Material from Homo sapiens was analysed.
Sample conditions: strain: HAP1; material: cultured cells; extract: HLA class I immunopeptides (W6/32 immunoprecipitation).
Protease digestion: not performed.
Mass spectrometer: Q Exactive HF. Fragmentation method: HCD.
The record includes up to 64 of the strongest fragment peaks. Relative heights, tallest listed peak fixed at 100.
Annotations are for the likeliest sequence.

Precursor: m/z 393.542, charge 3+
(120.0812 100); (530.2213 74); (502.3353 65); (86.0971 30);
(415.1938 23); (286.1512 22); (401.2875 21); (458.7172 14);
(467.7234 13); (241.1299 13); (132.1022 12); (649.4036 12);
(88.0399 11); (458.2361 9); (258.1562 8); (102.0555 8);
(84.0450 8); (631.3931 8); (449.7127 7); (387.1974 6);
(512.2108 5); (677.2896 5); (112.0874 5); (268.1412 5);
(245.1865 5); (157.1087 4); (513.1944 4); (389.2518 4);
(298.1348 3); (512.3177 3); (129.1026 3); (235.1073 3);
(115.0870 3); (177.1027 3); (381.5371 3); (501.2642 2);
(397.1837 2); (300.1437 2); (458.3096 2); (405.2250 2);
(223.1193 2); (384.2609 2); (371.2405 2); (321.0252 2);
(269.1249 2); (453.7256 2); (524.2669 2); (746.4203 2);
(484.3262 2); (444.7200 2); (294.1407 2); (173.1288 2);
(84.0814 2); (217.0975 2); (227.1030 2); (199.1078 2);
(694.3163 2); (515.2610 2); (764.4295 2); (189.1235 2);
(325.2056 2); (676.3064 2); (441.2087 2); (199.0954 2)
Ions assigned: 132.10 -> y1 +L, 245.19 -> y2 +I, 401.29 -> y3 +R, 502.34 -> y4 +T, 649.40 -> y5 +F, 325.21 -> y5²⁺, 764.43 -> y6 +D, 286.15 -> b2 +RE, 415.19 -> b3 +E, 530.22 -> b4 +D, 677.29 -> b5 +F, 467.72 -> b7²⁺ +TR, 524.27 -> b8²⁺ +I, 384.26 -> y3-NH3, 484.33 -> y4-H2O, 631.39 -> y5-H2O, 746.42 -> y6-H2O, 268.14 -> b2-H2O, 269.12 -> b2-NH3, 397.18 -> b3-H2O, 199.10 -> b3-H2O²⁺, 512.21 -> b4-H2O, 513.19 -> b4-NH3, 458.72 -> b7-H2O²⁺, 515.26 -> b8-H2O²⁺, 258.16 -> a2, 387.20 -> a3, 371.24 -> int(TRI), 405.23 -> int(FTR), 84.05 -> E-H2O immonium, 86.10 -> L/I immonium, 88.04 -> D immonium, 102.06 -> E immonium, 112.09 -> R-NH3 immonium, 120.08 -> F immonium
Ranking: {"REEDFTRIL": "probable"}
Calculated monoisotopic mass: 1177.6091 Da
Intensity explained: 84%
Backbone bonds with an ion: 7 of 8
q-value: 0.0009
Protein: T-complex protein 1 subunit gamma (CCT3, P49368)
Species: Homo sapiens
Precursor neutral mass: 1177.604 Da